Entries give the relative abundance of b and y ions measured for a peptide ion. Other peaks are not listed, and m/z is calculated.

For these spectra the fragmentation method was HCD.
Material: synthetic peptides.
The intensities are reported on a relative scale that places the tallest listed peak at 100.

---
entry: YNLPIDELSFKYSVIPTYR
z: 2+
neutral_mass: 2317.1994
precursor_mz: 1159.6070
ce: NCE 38
mz: [175.119,278.114,338.182,391.198,488.250,536.283,649.367,748.435,835.467,845.404,859.443,964.512,998.531,1021.054,1126.625,1273.694,1360.726,1473.810,1602.853,1717.880,1928.016]
intensity: [17,100,5,11,6,82,24,11,35,4,4,12,53,1,28,23,44,14,7,7,5]
assignment: ["y1","b2","y2","b3","b4","y4","y5","y6","y7","b7","y14^2","y16^2","y8","y17^2","y9","y10","y11","y12","y13","y14","y16"]

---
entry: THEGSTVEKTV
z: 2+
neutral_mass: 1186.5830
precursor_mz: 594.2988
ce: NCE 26
mz: [110.071,118.086,219.134,239.114,347.229,368.156,421.188,425.178,476.271,485.235,512.210,535.759,543.775,575.340,613.258,676.388,712.326,763.420,820.441,841.369,949.484,969.464]
intensity: [2,2,40,100,22,40,1,5,12,16,6,100,35,4,8,3,29,4,33,77,84,51]
assignment: ["imm H","y1","y2","b2","y3","b3","b8^2","b4","y4","b9^2","b5","b10^2","y10^2","y5","b6","y6","b7","y7","y8","b8","y9","b9"]

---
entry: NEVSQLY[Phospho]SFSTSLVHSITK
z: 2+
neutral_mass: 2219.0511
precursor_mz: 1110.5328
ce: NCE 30
mz: [147.113,244.093,248.160,343.161,361.245,430.193,448.277,558.252,585.336,671.336,684.404,797.488,831.911,884.520,939.456,985.568,1072.600,1219.668,1306.700,1549.730,1662.814]
intensity: [5,100,27,76,9,10,32,18,74,21,26,8,8,10,28,23,48,22,49,40,17]
assignment: ["y1","b2","y2","b3","y3","b4","y4","b5","y5","b6","y6","y7","y14^2","y8","y16^2","y9","y10","y11","y12","y13","y14"]

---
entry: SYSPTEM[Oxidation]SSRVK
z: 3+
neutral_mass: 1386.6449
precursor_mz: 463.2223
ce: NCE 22
mz: [251.103,338.135,477.240,525.766,569.282,650.814]
intensity: [17,4,1,27,100,4]
assignment: ["b2","b3","y8^2","y9^2","y10^2","y11^2"]

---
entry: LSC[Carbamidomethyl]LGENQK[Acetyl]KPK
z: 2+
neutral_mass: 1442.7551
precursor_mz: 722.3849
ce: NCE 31
mz: [147.113,201.123,244.166,361.154,372.261,474.238,485.769,542.366,622.327,660.302,665.843,670.425,774.345,784.468,902.404,913.510,970.532,1072.509,1083.616,1200.604,1243.646,1330.678]
intensity: [4,8,63,28,19,4,7,4,52,2,54,6,3,21,3,17,100,6,38,4,14,5]
assignment: ["y1","b2","y2","b3","y3","b4","y8^2","y4","y10^2","b6","y11^2","y5","b7","y6","b8","y7","y8","b9","y9","b10","y10","y11"]

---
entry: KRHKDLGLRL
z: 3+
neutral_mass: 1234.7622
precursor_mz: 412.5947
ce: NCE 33
mz: [132.102,211.635,275.682,285.203,286.200,288.203,333.196,389.738,401.287,407.761,418.248,422.262,458.309,474.791,476.290,550.357,554.341,571.393,665.384,686.420,814.515]
intensity: [8,8,24,11,3,6,17,6,6,3,3,25,100,3,4,8,9,72,9,58,8]
assignment: ["y1","b3^2","b4^2","b2","y5^2","y2","b5^2","b6^2","y3","y7^2","b7^2","b3","y4","b8^2","y8^2","b4","y9^2","y5","b5","y6","y7"]

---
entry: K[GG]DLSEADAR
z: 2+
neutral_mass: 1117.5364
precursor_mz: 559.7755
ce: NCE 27
mz: [175.119,246.156,358.172,361.183,432.220,471.256,558.288,561.263,648.295,687.331,758.368,761.379,873.395,876.406,944.432]
intensity: [5,100,38,9,22,36,11,25,83,10,5,97,52,46,4]
assignment: ["y1","y2","b2","y3","y4","b3","b4","y5","y6","b5","b6","y7","b7","y8","b8"]

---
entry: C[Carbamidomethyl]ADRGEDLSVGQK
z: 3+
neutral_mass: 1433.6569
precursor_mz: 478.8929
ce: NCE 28
mz: [147.113,216.134,232.075,252.105,259.650,275.171,280.616,316.192,332.193,345.137,402.651,431.261,459.193,502.709,503.203,518.293,544.788,560.225,602.302,631.377,637.820,689.267,746.404,804.294,917.378,1004.410,1160.500]
intensity: [20,4,8,1,5,5,1,1,52,11,45,40,7,12,6,100,10,2,80,18,72,12,14,66,12,13,1]
assignment: ["y1","y4^2","b2","b4^2","y5^2","y2","b5^2","y6^2","y3","b6^2","b7^2","y4","b8^2","b9^2","b4","y5","y10^2","b5","y11^2","y6","y12^2","b6","y7","b7","b8","b9","b11"]

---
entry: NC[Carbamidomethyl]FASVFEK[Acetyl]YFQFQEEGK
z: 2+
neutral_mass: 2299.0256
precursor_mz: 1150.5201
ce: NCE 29
mz: [204.134,275.081,333.177,422.149,462.219,493.186,580.218,590.278,737.346,865.405,1012.473,1013.483,1175.537,1345.642,1474.685,1621.753,1720.822,1807.854]
intensity: [24,100,14,79,29,36,6,22,50,28,46,34,43,23,26,46,7,9]
assignment: ["y2","b2","y3","b3","y4","b4","b5","y5","y6","y7","y8","y16^2","y9","y10","y11","y12","y13","y14"]